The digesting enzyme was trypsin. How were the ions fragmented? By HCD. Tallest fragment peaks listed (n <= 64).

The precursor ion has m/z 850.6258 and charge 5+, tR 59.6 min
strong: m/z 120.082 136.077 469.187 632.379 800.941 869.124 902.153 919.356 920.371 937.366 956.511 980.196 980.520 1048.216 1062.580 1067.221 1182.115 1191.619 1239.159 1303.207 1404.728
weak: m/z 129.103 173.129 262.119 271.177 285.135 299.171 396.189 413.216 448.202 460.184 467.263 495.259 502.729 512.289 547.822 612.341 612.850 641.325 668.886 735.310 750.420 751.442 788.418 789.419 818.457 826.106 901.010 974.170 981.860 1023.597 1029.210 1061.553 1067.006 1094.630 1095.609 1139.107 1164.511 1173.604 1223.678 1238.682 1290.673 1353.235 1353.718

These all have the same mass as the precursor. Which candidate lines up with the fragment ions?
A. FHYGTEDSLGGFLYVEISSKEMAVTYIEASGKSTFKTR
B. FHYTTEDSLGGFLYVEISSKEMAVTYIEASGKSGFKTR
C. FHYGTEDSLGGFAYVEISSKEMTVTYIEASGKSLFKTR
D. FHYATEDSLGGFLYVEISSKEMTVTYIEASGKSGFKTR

FHYGTEDSLGGFAYVEISSKEMTVTYIEASGKSLFKTR, labeled C.

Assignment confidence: 0.99
Identified fragments:
- y6, 751.442
- y9, 1023.597
- y10, 1094.630
- y10^2+, 547.822
- y11, 1223.678
- y11^2+, 612.341
- y12^2+, 668.886
- y13^2+, 750.420
- y14^2+, 800.941
- y16^2+, 901.010
- y21^2+, 1182.115
- y21^3+, 788.418
- y22^2+, 1238.682
- y22^3+, 826.106
- y23^3+, 869.124
- y24^3+, 902.153
- y25^3+, 956.511
- y26^3+, 980.196
- y27^3+, 1029.210
- y28^3+, 1048.216
- y29^3+, 1067.221
- b2, 285.135
- b3, 448.202
- b6, 735.310
- b8, 937.366
- b8^2+, 469.187
- b11, 1164.511
- y21-17^2+, 1173.604
- b8-18, 919.356
- b8-18^2+, 460.184
- internal GGF, 262.119
- F immonium, 120.082
- Y immonium, 136.077